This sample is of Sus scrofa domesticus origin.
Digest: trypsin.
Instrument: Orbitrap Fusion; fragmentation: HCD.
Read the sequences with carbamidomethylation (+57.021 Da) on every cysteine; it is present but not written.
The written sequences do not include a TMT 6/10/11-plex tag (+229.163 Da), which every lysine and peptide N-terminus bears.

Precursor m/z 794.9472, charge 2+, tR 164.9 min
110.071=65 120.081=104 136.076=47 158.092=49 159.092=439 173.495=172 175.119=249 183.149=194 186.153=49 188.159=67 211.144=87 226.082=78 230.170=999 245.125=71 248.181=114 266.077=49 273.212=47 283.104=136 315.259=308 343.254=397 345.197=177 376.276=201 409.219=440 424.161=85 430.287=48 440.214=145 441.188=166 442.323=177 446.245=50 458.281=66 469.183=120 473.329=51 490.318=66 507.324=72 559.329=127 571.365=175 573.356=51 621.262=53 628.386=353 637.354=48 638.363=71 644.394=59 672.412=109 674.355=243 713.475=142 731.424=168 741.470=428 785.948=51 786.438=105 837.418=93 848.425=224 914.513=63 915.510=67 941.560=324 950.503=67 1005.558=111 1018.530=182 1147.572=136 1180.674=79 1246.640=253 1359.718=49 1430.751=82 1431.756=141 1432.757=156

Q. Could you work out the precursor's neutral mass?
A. From (m/z − 1.00728) × 2 we get 1587.880 Da.

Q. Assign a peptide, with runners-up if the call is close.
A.
1. IVEGLPINDFSR (almost certain)

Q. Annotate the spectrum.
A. 175.119 = y1 +R, 409.219 = y3 +FS, 848.425 = y7, 1018.530 = y9 +GL, 1147.572 = y10 +E, 1246.640 = y11 +V, 343.254 = b1 +I, 442.323 = b2 +V, 571.365 = b3 +E, 628.386 = b4 +G, 741.470 = b5 +L, 1180.674 = b9, 158.092 = y1-NH3, 245.125 = y2-NH3, 621.262 = y5-NH3, 315.259 = a1, 713.475 = a5, 785.948 = p-H2O++, 786.438 = p-NH3++, 440.214 = internal PIND, 120.081 = Imm-F, 230.170 = whole tag